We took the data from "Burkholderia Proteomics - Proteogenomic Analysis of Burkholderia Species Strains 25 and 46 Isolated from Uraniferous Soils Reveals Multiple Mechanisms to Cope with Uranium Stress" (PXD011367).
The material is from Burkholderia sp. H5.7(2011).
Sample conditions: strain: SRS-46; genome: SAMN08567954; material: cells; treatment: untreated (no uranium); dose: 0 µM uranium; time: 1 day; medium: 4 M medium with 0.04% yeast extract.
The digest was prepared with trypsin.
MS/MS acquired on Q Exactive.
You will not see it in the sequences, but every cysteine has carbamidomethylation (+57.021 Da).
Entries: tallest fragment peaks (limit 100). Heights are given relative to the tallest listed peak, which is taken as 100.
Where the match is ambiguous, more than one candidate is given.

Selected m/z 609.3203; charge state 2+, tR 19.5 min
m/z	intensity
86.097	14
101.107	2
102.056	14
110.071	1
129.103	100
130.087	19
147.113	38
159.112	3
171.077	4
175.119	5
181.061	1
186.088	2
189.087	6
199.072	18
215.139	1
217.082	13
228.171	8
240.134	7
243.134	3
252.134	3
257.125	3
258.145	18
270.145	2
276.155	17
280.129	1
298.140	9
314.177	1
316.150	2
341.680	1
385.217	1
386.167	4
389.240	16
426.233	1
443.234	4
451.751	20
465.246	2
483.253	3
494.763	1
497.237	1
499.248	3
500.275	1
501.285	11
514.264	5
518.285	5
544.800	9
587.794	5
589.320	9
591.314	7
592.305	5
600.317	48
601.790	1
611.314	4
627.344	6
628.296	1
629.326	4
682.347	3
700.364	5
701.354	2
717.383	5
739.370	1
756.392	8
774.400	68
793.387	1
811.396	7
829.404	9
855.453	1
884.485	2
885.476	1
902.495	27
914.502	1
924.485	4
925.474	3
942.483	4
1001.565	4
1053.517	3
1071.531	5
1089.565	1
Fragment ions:
y1: 147.113
y2: 276.155
y3: 389.240
y4: 518.285
y5: 589.320
y6: 717.383
y7: 774.400
y8: 902.495
y8^2: 451.751
y9: 1001.565
y9^2: 501.285
y10^2: 544.800
b2: 217.082
b3: 316.150
b6: 629.326
b7: 700.364
b8: 829.404
b9: 942.483
b10: 1071.531
y1-H2O: 129.103
y1-NH3: 130.087
y2-H2O: 258.145
y4-H2O: 500.275
y7-H2O: 756.392
y8-H2O: 884.485
y8-NH3: 885.476
y8-NH3^2: 443.234
b2-H2O: 199.072
b3-H2O: 298.140
b4-H2O: 426.233
b5-H2O: 483.253
b6-H2O: 611.314
b7-H2O: 682.347
b7-H2O^2: 341.680
b8-H2O: 811.396
b9-H2O: 924.485
b10-H2O: 1053.517
a1: 102.056
a2: 189.087
p-H2O^2: 600.317
internal-GQ: 186.088
internal-EL-CO: 215.139
internal-VK: 228.171
internal-EL: 243.134
internal-GQA: 257.125
internal-KGQA: 385.217
internal-GQAE: 386.167
immonium L/I: 86.097
immonium K: 101.107
Proposed peptide: ESVKGQAELEK, near certain, 99%
PTMs: none
Elemental formula: C51H88N14O20
Intensity explained: 88%
Residues the ladder does not order: none